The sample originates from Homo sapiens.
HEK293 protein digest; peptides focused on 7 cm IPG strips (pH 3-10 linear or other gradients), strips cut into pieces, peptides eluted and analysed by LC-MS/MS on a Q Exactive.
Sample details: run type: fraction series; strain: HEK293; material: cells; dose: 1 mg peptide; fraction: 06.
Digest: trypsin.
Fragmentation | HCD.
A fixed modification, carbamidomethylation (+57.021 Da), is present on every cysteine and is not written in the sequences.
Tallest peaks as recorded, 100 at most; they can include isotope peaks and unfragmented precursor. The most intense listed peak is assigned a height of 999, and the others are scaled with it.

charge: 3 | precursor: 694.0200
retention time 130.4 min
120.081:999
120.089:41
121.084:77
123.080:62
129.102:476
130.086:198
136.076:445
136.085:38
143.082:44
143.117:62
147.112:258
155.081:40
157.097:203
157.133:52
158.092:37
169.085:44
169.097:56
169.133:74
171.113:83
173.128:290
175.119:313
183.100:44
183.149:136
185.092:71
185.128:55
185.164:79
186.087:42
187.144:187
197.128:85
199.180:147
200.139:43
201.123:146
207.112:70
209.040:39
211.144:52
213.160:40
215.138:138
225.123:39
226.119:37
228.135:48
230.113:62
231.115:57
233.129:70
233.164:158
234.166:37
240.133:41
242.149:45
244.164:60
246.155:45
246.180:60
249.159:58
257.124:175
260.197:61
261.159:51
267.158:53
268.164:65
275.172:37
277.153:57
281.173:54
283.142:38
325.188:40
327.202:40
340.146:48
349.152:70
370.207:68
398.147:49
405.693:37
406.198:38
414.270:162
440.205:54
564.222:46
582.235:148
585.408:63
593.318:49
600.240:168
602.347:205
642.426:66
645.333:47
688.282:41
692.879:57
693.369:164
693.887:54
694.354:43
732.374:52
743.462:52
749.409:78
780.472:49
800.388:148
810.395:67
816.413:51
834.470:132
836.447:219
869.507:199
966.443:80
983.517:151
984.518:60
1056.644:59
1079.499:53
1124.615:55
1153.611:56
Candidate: [Acetyl]-MHSTTPISSLFSFTSPAVK
Probability: 0.99
Molecular formula: C94H146N22O29S
Theoretical neutral mass: 2079.0347 Da
Matched intensity: 37%
Backbone bonds with an ion: 11 of 18
Species: Homo sapiens
Neutral mass: 2079.038 Da
Order not fixed by the main ion series: M1-S3, S8-L10, T14-S15, P16-A17
Assignments: 120.081: immonium F; 121.084: immonium F M+1; 129.102: y1-H2O; 130.086: y1-NH3; 147.112: y1; 242.149: y5-H2O++; 246.180: y2; 268.164: PAV internal; 340.146: b6-H2O++; 349.152: b6++; 398.147: b3; 405.693: b7++; 406.198: b7++ M+1; 414.270: y4; 440.205: b8-H2O++; 582.235: b5-H2O; 600.240: b5; 602.347: y6; 749.409: y7; 836.447: y8; 983.517: y9; 984.518: y9 M+1